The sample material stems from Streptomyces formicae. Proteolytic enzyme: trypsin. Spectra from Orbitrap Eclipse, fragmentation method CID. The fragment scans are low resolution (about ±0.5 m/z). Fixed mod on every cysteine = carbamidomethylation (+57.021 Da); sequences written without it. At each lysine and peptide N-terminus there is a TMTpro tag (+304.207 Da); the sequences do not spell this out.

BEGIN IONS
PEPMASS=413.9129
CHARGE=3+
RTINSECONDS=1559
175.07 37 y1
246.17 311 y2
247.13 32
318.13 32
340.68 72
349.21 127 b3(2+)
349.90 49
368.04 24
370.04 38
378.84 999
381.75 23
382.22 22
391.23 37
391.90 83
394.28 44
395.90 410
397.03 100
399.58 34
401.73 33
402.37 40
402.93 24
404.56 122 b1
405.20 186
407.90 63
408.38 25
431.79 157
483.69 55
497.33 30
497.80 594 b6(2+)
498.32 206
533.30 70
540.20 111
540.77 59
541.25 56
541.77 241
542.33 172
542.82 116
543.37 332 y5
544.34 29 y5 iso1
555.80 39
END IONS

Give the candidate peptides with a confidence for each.
VHRPAEAR (prob. 0.99)

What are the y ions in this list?
y1, y2 and y5.

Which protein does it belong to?
Molybdopterin molybdenumtransferase (KY5_3382c, A0A291Q9C8), residues 157 to 164.